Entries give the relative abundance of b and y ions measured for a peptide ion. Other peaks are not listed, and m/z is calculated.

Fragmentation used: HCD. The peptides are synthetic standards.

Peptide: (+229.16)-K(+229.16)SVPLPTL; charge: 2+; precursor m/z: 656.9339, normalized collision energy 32
BEGIN PEAKS
233.150 (11) "y2";
330.202 (58) "y3";
435.794 (14) "b4++";
443.286 (2) "y4";
492.336 (100) "b5++";
540.339 (6) "y5";
540.863 (6) "b6++";
587.428 (6) "b1";
591.387 (21) "b7++";
674.460 (11) "b2";
773.529 (26) "b3";
870.581 (3) "b4";
983.665 (33) "b5"
END PEAKS

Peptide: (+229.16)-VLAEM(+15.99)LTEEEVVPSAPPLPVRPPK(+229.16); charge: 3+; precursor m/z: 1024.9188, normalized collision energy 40
BEGIN PEAKS
329.239 (37) "b1";
376.276 (22) "y1";
442.323 (36) "b2";
473.328 (10) "y2";
513.360 (39) "b3";
566.874 (6) "y8++";
570.381 (47) "y3";
615.400 (50) "y9++";
642.402 (70) "b4";
650.919 (5) "y10++";
742.961 (21) "y12++";
789.438 (43) "b5";
792.495 (3) "y13++";
902.522 (25) "b6";
922.604 (21) "y6";
1003.570 (13) "b7";
1035.688 (3) "y7";
1229.793 (69) "y9";
1261.655 (7) "b9";
1300.830 (8) "y10";
1387.862 (13) "y11";
1390.697 (11) "b10";
1484.915 (100) "y12";
1489.766 (2) "b11";
1583.984 (11) "y13";
1683.052 (4) "y14";
1812.094 (2) "y15"
END PEAKS

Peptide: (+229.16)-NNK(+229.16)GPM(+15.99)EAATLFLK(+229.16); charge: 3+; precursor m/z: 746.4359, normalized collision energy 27
BEGIN PEAKS
376.276 (78) "y1";
408.261 (11) "b3++";
436.771 (11) "b4++";
489.360 (56) "y2";
623.337 (56) "b7++";
636.428 (89) "y3";
658.855 (67) "b8++";
694.374 (100) "b9++";
744.898 (100) "b10++";
749.512 (44) "y4";
801.440 (78) "b11++";
850.560 (56) "y5";
874.974 (33) "b12++";
921.597 (22) "y6";
931.516 (11) "b13++";
992.634 (11) "y7"
END PEAKS

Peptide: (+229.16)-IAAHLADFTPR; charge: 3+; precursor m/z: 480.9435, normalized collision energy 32
BEGIN PEAKS
175.119 (3) "y1";
272.172 (5) "y2";
311.697 (92) "b4++";
343.254 (4) "b1";
368.239 (17) "b5++";
373.219 (4) "y3";
403.758 (7) "b6++";
414.291 (12) "b2";
461.271 (14) "b7++";
478.751 (4) "y8++";
485.328 (100) "b3";
520.288 (35) "y4";
622.387 (33) "b4";
635.315 (33) "y5";
706.352 (71) "y6";
819.436 (29) "y7"
END PEAKS